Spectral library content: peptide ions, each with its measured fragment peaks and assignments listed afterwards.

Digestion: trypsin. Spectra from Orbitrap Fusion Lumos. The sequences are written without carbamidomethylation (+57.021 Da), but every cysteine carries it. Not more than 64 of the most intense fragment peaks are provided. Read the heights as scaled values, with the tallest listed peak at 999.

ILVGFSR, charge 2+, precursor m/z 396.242
86.094(650),
101.071(56),
110.071(47),
112.087(50) <imm R-NH3>,
116.070(34),
120.081(437) <imm F>,
129.102(107),
130.064(55),
130.086(41),
133.084(25),
136.076(52),
141.102(33),
147.113(71),
160.095(75),
170.060(223),
172.108(26),
173.129(29),
175.119(291) <y(1)>,
185.165(52),
187.087(94),
187.144(60),
199.181(434) <a(2)>,
200.143(63),
207.098(29),
212.103(24),
227.176(144) <b(2)>,
229.165(30),
244.166(54),
245.125(199) <y(2)-NH3>,
255.148(167),
262.151(688) <y(2)>,
273.179(111),
283.141(206),
288.203(54),
315.177(122),
317.176(276),
360.154(38),
377.179(78),
378.177(25),
392.191(47) <y(3)-NH3>,
409.220(38) <y(3)>,
431.204(28),
449.216(71) <y(4)-NH3>,
451.197(66),
453.301(48),
466.241(444) <y(4)>,
471.213(24),
489.725(24),
490.262(88),
491.265(148),
519.741(21),
539.359(24),
543.344(128),
547.299(27) <y(5)-H2O>,
548.285(53) <y(5)-NH3>,
565.310(999) <y(5)>,
577.165(36),
603.345(60),
604.350(167),
644.364(28),
678.391(365) <y(6)>,
750.276(39),
863.379(43),
881.379(38)
Confidence: 99%

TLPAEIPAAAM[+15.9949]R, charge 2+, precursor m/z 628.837
120.081(15),
129.102(17),
136.076(12),
141.102(81) <internal-PA-CO>,
147.113(14),
169.098(188) <internal-PA>,
175.119(31) <y(1)>,
183.149(16),
187.144(225) <a(2)>,
197.128(18) <b(2)-H2O>,
201.087(10) <internal-AE>,
215.139(59) <b(2)>,
231.097(11),
243.135(16) <internal-EI>,
270.145(27),
298.140(602) <internal-PAE>,
314.172(19) <internal-AEI>,
316.663(39) <y(6)++>,
365.219(10) <b(4)-H2O>,
383.230(152) <b(4)>,
411.225(182) <internal-LPAE>,
464.226(10) <y(4)>,
471.266(13) <y(5)-CH4SO>,
489.772(18),
494.261(21) <b(5)-H2O>,
512.273(11) <b(5)>,
535.266(24) <y(5)>,
541.298(29),
551.295(19),
568.321(719) <y(6)-CH4SO>,
572.284(25),
607.346(11) <b(6)-H2O>,
615.293(21) <y(6)-NH3>,
632.319(999) <y(6)>,
681.404(121) <y(7)-CH4SO>,
745.403(129) <y(7)>,
768.396(21),
810.447(154) <y(8)-CH4SO>,
832.398(25),
874.444(196) <y(8)>,
881.483(130) <y(9)-CH4SO>,
945.482(160) <y(9)>,
978.539(359) <y(10)-CH4SO>,
998.540(10),
1042.534(346) <y(10)>,
1045.507(13),
1046.497(21),
1195.545(24),
1207.580(21),
1225.565(15),
1256.594(46)
Confidence: 99%

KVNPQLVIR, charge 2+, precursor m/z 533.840
110.071(36),
120.081(49),
129.102(199),
130.086(49),
136.076(460),
145.097(30),
147.112(87),
173.092(20),
173.128(39),
175.119(178) <y(1)>,
183.149(26),
185.092(41),
185.165(50),
201.123(57),
203.102(86),
204.134(37),
213.161(25),
215.140(20),
231.098(56),
235.144(444),
253.093(29),
263.139(77),
278.664(36),
297.193(21),
363.238(23) <y(6)++>,
378.166(34),
393.249(21),
403.233(31),
404.248(38),
459.268(36),
503.313(49),
504.282(34),
514.251(22),
543.337(45),
556.321(172),
591.312(109),
604.337(27),
666.380(21),
670.354(35),
671.344(35),
673.324(32),
684.341(21),
687.346(26),
688.363(999),
704.403(36),
707.341(21),
725.470(228) <y(6)>,
780.426(36),
783.402(30),
789.422(29),
803.390(343),
809.434(29),
817.436(25),
834.435(20),
835.438(87),
839.510(284) <y(7)>,
853.416(61),
895.453(64),
902.462(21),
903.457(62),
938.579(142) <y(8)>,
976.411(77),
1047.540(73),
1048.391(42)
Confidence: 98%

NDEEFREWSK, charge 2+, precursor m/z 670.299
129.102(380) <y(1)-H2O>,
130.065(178),
130.086(215) <y(1)-NH3>,
136.076(63),
147.113(337) <y(1)>,
159.091(252) <imm W>,
175.118(126),
183.076(59),
185.056(123),
202.082(223) <a(2)>,
213.050(84) <b(2)-NH3>,
230.077(447) <b(2)>,
234.145(495) <y(2)>,
299.171(138),
331.198(186),
343.209(696),
359.119(187) <b(3)>,
367.135(143),
399.198(287),
420.224(127) <y(3)>,
431.260(159),
531.247(70),
655.017(60),
661.296(90) <p-H2O++>,
691.302(66),
705.363(276) <y(5)>,
724.338(97),
741.353(95),
791.332(112) <b(6)>,
819.427(164),
834.426(85) <y(6)-H2O>,
835.407(140) <y(6)-NH3>,
852.432(565) <y(6)>,
853.418(170),
875.353(63),
892.376(181) <a(7)>,
903.348(125) <b(7)-NH3>,
920.370(403) <b(7)>,
927.430(164),
963.469(136) <y(7)-H2O>,
964.433(267),
981.474(469) <y(7)>,
991.454(60),
1040.517(113),
1061.437(114),
1078.456(390) <a(8)>,
1089.423(104) <b(8)-NH3>,
1092.509(407) <y(8)-H2O>,
1093.496(80) <y(8)-NH3>,
1106.450(291) <b(8)>,
1110.520(999) <y(8)>,
1123.512(74),
1135.490(97),
1165.489(110) <a(9)>,
1170.566(67),
1175.476(74) <b(9)-H2O>,
1176.460(73) <b(9)-NH3>,
1193.474(243) <b(9)>,
1207.527(138) <y(9)-H2O>,
1211.500(117),
1225.538(626) <y(9)>,
1235.530(371),
1322.564(445),
1652.886(104)
Confidence: 99%